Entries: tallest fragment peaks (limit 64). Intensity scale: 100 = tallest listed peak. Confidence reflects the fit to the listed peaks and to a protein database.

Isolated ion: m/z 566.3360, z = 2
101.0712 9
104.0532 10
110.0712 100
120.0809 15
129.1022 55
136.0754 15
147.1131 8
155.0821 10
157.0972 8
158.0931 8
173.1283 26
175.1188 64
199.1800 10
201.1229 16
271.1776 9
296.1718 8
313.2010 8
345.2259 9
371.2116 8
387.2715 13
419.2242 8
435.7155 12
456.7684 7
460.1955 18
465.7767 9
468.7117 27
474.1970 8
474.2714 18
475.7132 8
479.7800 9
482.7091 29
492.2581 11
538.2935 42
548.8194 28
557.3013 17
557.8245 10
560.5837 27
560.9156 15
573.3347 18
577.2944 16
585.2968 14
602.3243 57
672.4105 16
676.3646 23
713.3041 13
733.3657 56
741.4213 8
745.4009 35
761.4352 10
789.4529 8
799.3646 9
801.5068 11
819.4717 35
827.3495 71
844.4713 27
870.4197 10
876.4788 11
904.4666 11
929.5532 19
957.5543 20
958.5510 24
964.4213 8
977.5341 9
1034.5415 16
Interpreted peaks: y1 +R = 175.1188, y3 +VI = 387.2715, y5 +GE = 573.3347, y6 +V = 672.4105, y7 +F = 819.4717, b2 +GV = 157.0972, b3 +R = 313.2010, b7 = 745.4009, b8 +V = 844.4713, b9 +I = 957.5543, y1-NH3 = 158.0931, y2-NH3 = 271.1776, y8-NH3 = 958.5510, y8-NH3++ = 479.7800, b3-NH3 = 296.1718, a2 = 129.1022, a9 = 929.5532, prec-NH3++ = 557.8245, immonium F = 120.0809
ID: GVRFVGEVIR (0.99)
Modifications: none
Calculated monoisotopic mass: 1130.6560 Da
Precursor mass error: +1.3 ppm
Share of listed intensity explained: 32%
Protein match: Large ribosomal subunit protein uL6 (rplF, B2UQM5)
Residues: 161-170
Measured neutral mass: 1130.657 Da
Further peaks fit a co-eluting peptide: YRMDFNHMQEAVR [z=3] - y3 = 345.2259, y4 = 474.2714, y5 = 602.3243, b5 = 713.3041, y6 = 733.3657, b6 = 827.3495

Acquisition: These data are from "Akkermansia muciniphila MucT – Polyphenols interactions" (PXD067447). Sample organism: Akkermansia muciniphila ATCC BAA-835. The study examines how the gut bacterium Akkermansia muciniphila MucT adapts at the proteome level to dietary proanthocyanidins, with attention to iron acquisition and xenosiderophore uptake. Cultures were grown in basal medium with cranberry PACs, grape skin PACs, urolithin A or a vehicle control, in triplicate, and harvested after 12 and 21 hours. Recorded for this sample: strain: MucT (ATCC BAA-835); material: cells; medium: basal medium; treatment: vehicle control; time: 21 h. The peptides result from digestion with trypsin. The instrument in this experiment was Orbitrap Exploris 480; ions were fragmented by HCD.